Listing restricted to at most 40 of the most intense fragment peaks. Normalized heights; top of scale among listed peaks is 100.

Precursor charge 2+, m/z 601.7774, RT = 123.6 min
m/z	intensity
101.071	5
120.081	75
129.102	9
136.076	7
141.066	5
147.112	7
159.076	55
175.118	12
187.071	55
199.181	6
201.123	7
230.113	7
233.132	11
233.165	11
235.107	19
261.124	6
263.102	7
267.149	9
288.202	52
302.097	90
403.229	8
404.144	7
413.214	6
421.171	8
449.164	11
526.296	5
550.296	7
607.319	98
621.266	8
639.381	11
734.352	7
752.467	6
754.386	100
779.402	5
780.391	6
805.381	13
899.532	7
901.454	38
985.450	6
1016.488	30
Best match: DADFFGFDLR (prob. 0.99)
Formula: C56H75N13O17 | Monoisotopic mass: 1201.5404 Da | Error: -0.1 ppm | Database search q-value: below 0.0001 | Order not shown by the fragments: D1-A2
Interpreted peaks:
101.071	5	unknown
120.081	75	imm. F
129.102	9	unknown
136.076	7	unknown
141.066	5	unknown
147.112	7	unknown
159.076	55	a2
175.118	12	y1
187.071	55	b2
199.181	6	unknown
201.123	7	unknown
230.113	7	unknown
233.132	11	unknown
233.165	11	unknown
235.107	19	int. DF-CO
261.124	6	unknown
263.102	7	int. DF
267.149	9	unknown
288.202	52	y2
302.097	90	b3
403.229	8	y3
404.144	7	unknown
413.214	6	unknown
421.171	8	a4
449.164	11	b4
526.296	5	unknown
550.296	7	y4
607.319	98	y5
621.266	8	unknown
639.381	11	unknown
734.352	7	unknown
752.467	6	unknown
754.386	100	y6
779.402	5	unknown
780.391	6	unknown
805.381	13	unknown
899.532	7	unknown
901.454	38	y7
985.450	6	unknown
1016.488	30	y8
Probable co-eluting peptide: M(+15.99)IADLEDVFILLHEK (3+, m/z 601.32): y1 147.112, b2 261.124, y3 413.214, y4 526.296, y5 639.381, y6 752.467, y7 899.532

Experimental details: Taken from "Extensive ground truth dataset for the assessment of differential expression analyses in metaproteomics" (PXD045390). Proteolytic enzyme: trypsin. Acquisition: HCD on Orbitrap Exploris 480.